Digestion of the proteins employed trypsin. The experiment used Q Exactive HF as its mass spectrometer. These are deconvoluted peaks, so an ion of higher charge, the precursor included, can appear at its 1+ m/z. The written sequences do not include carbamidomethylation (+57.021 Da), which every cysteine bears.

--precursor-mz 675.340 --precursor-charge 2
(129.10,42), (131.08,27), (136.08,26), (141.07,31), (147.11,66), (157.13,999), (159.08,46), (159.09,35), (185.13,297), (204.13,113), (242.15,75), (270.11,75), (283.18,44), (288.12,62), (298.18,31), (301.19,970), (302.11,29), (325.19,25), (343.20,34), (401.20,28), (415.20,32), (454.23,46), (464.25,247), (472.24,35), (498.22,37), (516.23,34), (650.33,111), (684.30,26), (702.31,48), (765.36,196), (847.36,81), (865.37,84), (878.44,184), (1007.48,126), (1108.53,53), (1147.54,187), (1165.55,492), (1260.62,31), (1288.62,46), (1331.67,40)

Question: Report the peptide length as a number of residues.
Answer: 12 residues.

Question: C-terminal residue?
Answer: Lysine, written K.

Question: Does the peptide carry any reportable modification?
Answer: No reportable modification.

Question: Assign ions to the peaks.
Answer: y1 +K = 147.11; y2 +G = 204.13; y3 +P = 301.19; y4 +Y = 464.25; y5 +W = 650.33; y6 +D = 765.36; y7 +I = 878.44; y8 +E = 1007.48; y9 +T = 1108.53; y10 +G = 1165.55; b2 +AI = 185.13; b3 +G = 242.15; b4 +T = 343.20; b5 +E = 472.24; y1-18 = 129.10; y3-18 = 283.18; y10-18 = 1147.54; y11-18 = 1260.62; b4-18 = 325.19; b5-18 = 454.23; a2 = 157.13; GT-28 internal = 131.08; GT-18 internal = 141.07; GT internal = 159.08; GTE-18 internal = 270.11; GTE internal = 288.12; DW internal = 302.11; IGTE internal = 401.20; IDW internal = 415.20; imm. Y = 136.08; imm. W = 159.09

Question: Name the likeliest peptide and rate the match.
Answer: AIGTEIDWYPGK, probability 0.99

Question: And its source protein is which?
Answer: Nucleosome assembly protein 1;3 (NAP1;3, Q94K07), residues 203 to 214; it is shared, with other genes numbering 2.